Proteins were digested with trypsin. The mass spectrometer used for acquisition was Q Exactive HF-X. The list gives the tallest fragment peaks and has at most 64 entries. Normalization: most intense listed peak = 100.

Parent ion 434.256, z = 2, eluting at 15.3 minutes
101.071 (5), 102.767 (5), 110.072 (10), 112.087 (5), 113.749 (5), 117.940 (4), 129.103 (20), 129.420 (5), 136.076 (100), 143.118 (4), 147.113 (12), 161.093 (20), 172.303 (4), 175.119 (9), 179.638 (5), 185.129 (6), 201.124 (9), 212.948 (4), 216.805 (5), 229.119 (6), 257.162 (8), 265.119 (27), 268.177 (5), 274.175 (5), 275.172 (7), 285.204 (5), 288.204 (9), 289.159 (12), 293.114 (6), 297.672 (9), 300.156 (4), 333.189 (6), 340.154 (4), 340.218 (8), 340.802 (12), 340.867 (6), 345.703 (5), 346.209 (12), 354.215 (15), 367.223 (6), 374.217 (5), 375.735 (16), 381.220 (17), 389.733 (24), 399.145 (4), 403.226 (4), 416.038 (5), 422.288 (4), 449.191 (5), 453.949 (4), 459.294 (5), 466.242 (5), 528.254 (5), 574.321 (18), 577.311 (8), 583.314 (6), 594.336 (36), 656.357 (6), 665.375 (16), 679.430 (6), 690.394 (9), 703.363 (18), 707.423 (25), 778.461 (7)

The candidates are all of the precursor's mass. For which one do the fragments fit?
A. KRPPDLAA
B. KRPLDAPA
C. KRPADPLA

A, KRPPDLAA. Matches among the b and y ions: 10 for A, 4 for B and 6 for C.

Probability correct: 0.85
Explained peaks: {"161.093": "y2", "274.175": "y3", "583.314": "y6", "285.204": "b2", "594.336": "b5", "297.672": "b5²⁺", "707.423": "b6", "354.215": "b6²⁺", "778.461": "b7", "389.733": "b7²⁺", "268.177": "b2-NH3", "577.311": "b5-NH3", "289.159": "b5-NH3²⁺", "690.394": "b6-NH3", "345.703": "b6-NH3²⁺", "381.220": "b7-NH3²⁺", "679.430": "a6", "300.156": "internal-DLA", "466.242": "internal-RPPD", "112.087": "imm. R-NH3"}